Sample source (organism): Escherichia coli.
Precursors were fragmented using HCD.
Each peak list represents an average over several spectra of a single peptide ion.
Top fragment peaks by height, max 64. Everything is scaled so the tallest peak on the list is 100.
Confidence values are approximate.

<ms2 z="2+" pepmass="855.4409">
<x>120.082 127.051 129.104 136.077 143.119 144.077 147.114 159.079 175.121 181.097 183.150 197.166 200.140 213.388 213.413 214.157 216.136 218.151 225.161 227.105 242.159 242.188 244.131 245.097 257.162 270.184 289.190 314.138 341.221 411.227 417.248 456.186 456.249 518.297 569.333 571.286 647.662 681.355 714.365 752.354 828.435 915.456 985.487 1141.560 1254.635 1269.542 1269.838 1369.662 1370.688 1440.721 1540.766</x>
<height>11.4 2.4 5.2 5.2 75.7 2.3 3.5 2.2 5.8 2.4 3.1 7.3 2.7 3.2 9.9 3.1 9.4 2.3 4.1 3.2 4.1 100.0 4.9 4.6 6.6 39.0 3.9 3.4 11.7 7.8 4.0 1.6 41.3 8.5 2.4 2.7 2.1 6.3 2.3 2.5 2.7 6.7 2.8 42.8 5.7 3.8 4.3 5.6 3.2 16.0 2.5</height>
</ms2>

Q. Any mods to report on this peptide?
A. Yes, the following: carbamidomethylation on the N-terminus.

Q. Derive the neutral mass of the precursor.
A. 1708.867 Da, obtained as 2 × (m/z − 1.00728).

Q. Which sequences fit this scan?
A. [Carbamidomethyl]-LVADLPESFYTQAAK
Match confidence: 99%
Other possibilities: none found

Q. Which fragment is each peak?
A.
ion	m/z
y1	147.11
y2	218.15
y3	289.19
y4	417.25
y5	518.30
y6	681.36
y7	828.44
y8	915.46
y10	1141.56
y10++	571.29
y11	1254.64
y12	1369.66
y13	1440.72
b2	270.18
b3	341.22
b4	456.25
b5	569.33
y1-H2O	129.10
y2-H2O	200.14
a1	143.12
a2	242.19
int. PE	227.11
int. PES	314.14
imm F	120.08
imm Y	136.08
y12 iso1	1370.69

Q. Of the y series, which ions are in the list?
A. y1, y2, y3, y4, y5, y6, y7, y8, y10, y11, y12 and y13.

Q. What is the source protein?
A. Probable acrylyl-CoA reductase AcuI (acuI, P26646), residues 282 to 296.

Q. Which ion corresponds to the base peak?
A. The identity of the m/z 242.188 peak is a2: the first 2 residues (LV), charge 1+, minus CO.

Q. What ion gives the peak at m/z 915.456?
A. Peak at m/z 915.456, assigned y8: the last 8 residues (SFYTQAAK), charge 1+.